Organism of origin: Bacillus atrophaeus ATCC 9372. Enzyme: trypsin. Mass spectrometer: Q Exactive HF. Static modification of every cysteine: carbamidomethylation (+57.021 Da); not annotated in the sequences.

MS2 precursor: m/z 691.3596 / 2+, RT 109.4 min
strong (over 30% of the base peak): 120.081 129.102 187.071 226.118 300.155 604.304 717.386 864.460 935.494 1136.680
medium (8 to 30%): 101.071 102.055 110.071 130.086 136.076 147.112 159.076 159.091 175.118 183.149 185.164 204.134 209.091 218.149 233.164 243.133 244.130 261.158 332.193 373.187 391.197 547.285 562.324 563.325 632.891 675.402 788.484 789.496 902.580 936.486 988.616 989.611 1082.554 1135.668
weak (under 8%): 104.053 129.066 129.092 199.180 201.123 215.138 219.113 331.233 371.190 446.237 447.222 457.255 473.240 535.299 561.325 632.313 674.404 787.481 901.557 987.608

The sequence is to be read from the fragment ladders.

The precursor m/z of 691.3596 at charge 2+ translates to a neutral mass of 1380.705 Da.

From the C-terminus, the y series, with water plus one proton (19.018) as its origin:
y1 147.112: +128.094 = K
y2 204.134: +57.022 = G
y 332.193: +128.059 = tentatively Q, or A + G, order unknown
y 446.237: +114.044 = N
y 547.285: +101.048 = T
y 604.304: +57.019 = G
y 717.386: +113.082 = L/I
y 864.460: +147.074 = F
y 935.494: +71.034 = A
y 1082.554: +147.060 = F
Interval from the last y ion to the full peptide (MH+): 299.16 = tentatively L/I + W, order unknown

b series, reading in from the N-terminus, initial value a proton (1.007):
b 187.071: +186.064 = tentatively W, or A + D, or E + G, order unknown
b 300.155: +113.084 = L/I
b 447.222: +147.067 = F
b 936.486: +489.264 = a stretch of undetermined residues

What the steps support is [186.064 Da]LFAFLGTN[128.059 Da]GK; they leave the rest open. L is written for L/I.

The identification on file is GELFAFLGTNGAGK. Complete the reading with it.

186.064 Da is GE, whose residues add up to 186.064.
128.059 Da is GA, whose residues add up to 128.059.
Whole peptide: calculated 1380.704 Da, measured 1380.705.

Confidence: 99%
Peak labels: {"129.102": "y(1)-H2O", "604.304": "y(7)", "120.081": "immonium F", "717.386": "y(8)", "864.460": "y(9)", "935.494": "y(10)", "300.155": "b(3)", "187.071": "b(2)", "147.112": "y(1)", "130.086": "y(1)-NH3", "332.193": "y(4)", "1082.554": "y(11)", "936.486": "b(9)", "102.055": "immonium E", "547.285": "y(6)", "204.134": "y(2)", "159.076": "a(2)", "446.237": "y(5)", "447.222": "b(4)"}